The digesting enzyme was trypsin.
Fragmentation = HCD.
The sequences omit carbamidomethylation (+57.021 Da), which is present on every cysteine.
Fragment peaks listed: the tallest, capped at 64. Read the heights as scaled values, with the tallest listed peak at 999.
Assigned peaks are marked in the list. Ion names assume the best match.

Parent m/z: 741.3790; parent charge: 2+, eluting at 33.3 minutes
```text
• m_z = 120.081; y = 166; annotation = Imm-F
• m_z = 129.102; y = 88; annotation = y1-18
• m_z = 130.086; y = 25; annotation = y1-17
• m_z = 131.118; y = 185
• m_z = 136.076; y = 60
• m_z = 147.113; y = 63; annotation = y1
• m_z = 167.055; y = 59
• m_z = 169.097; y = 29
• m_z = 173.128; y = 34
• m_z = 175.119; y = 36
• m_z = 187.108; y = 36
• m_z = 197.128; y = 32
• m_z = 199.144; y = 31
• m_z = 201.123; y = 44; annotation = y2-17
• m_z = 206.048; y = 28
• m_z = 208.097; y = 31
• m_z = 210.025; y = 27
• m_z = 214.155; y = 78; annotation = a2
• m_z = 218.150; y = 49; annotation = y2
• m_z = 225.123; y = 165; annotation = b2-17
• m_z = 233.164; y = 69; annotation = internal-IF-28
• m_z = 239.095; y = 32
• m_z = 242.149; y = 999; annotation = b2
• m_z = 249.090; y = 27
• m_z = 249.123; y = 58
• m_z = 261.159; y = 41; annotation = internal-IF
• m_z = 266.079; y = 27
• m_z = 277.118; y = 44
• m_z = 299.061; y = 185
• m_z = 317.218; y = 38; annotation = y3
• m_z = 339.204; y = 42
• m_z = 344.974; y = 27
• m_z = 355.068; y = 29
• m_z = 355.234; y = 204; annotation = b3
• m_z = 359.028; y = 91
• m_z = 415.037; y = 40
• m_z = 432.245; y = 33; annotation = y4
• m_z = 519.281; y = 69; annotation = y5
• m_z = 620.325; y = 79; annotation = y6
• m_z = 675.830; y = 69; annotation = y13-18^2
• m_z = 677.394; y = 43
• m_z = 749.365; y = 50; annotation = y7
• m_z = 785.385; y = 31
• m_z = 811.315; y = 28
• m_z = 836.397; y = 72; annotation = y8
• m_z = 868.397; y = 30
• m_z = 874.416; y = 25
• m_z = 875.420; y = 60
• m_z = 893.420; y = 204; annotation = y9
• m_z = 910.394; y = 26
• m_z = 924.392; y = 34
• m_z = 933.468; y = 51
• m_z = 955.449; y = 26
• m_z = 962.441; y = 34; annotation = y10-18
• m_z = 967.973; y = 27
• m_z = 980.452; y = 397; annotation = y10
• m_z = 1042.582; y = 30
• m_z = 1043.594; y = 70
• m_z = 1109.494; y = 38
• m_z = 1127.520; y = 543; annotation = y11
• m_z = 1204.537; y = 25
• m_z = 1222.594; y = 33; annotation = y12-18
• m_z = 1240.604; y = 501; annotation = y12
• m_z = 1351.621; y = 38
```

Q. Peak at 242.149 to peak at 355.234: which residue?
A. Gap 113.085: leucine or isoleucine (L/I), residue mass 113.084.

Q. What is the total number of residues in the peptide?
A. A total of 14 residues.

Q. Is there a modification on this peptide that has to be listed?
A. No, there is none to report.

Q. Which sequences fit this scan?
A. IQIFSGSETSDVAK
P(correct): 0.99
Runners-up: none

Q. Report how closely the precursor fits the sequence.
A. theoretical_mz=741.3777; error=+1.7 ppm.